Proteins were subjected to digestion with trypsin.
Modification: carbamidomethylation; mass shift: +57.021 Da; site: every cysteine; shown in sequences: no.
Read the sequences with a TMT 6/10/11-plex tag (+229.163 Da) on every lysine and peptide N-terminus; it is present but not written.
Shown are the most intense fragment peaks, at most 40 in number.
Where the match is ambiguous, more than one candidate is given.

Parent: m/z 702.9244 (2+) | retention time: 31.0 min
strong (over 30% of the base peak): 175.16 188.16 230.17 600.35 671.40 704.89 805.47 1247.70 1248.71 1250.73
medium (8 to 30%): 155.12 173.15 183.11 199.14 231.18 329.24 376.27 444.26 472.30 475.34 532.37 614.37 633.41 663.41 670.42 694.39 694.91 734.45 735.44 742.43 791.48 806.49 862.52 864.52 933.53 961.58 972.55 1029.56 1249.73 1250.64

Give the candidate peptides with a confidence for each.
VDVAGTSIGK, probability 99%

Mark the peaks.
230.17 cleaved tag; 671.40 b5+; 444.26 b2+; 791.48 y6+; 614.37 b4+; 862.52 y7+; 633.41 y4+; 1029.56 b9+; 472.30 y8-H2O++; 734.45 y5+; 972.55 b8+; 961.58 y8+; 376.27 y1+; 329.24 b1+